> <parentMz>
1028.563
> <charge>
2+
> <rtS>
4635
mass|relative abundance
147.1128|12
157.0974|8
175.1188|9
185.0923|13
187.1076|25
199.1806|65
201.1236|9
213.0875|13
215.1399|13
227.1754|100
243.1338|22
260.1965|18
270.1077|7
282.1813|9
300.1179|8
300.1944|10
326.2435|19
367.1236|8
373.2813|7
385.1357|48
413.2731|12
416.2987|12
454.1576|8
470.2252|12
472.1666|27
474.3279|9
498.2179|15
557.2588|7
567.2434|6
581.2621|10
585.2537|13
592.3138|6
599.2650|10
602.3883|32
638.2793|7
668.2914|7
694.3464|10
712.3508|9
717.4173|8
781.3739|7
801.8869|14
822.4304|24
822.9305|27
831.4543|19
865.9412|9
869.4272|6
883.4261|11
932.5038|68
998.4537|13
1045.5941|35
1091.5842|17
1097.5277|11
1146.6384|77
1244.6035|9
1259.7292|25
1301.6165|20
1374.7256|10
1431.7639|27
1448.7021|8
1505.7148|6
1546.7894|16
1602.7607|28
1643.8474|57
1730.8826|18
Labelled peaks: 147.1128: y1 +K, 260.1965: y2 +L, 373.2813: y3 +I, 474.3279: y4 +T, 602.3883: y6 +GA, 717.4173: y7 +D, 831.4543: y8 +N, 932.5038: y9 +T, 1045.5941: y10 +I, 1146.6384: y11 +T, 1259.7292: y12 +I, 1374.7256: y13 +D, 1431.7639: y14 +G, 1546.7894: y15 +D, 1643.8474: y16 +P, 822.4304: y16^2, 1730.8826: y17 +S, 865.9412: y17^2, 227.1754: b2 +LL, 326.2435: b3 +V, 413.2731: b4 +S, 199.1806: a2, 157.0974: SP-CO internal, 185.0923: SP internal, 187.1076: VS internal, 213.0875: PD internal, 215.1399: IT internal, 270.1077: PDG internal, 300.1179: SPD internal, 385.1357: PDGD internal, 498.2179: PDGDI internal, 599.2650: PDGDIT internal, 822.9305: y16^2 13C
Candidate: LLVSPDGDITITNDGATILK
Estimated probability: 0.99
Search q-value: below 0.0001; Protein match: T-complex protein 1 subunit epsilon (DPMN_078867, A0A9D3YRZ6); Taxon: Dreissena polymorpha

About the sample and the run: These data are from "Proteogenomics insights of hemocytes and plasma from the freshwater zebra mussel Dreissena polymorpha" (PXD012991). Organism(s): Dreissena polymorpha. Proteins were digested with trypsin. The experiment used Q Exactive as its mass spectrometer.